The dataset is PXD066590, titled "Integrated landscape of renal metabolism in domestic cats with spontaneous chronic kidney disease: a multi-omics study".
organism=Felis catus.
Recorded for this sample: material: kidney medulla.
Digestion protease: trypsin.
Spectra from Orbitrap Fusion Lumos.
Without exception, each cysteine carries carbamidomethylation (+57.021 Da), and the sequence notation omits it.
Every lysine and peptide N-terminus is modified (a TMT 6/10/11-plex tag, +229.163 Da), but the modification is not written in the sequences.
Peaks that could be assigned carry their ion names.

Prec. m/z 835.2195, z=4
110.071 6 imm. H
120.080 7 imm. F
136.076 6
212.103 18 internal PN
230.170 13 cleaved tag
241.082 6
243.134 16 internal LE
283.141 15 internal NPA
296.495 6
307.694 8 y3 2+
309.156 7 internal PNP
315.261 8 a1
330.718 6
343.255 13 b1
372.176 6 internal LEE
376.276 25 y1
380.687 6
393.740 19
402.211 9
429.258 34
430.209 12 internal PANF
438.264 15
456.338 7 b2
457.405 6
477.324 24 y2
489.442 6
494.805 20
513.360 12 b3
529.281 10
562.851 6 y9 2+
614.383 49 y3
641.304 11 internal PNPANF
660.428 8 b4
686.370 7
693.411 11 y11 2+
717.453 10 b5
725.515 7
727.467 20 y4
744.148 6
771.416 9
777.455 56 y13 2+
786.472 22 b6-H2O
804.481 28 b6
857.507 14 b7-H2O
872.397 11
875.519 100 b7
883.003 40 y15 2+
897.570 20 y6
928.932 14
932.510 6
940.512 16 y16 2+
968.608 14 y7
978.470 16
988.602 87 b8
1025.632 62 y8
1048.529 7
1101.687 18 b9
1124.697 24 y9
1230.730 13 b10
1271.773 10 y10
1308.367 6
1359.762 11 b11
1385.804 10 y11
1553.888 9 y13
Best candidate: IIGFGSALLEEVDPNPANFVGAGIIHTK (almost certain, 99%)
Monoisotopic mass: 3336.8488 Da | Mass error: +0.0 ppm | Cleavages seen: 24 of 27 | Observed mass: 3336.849 Da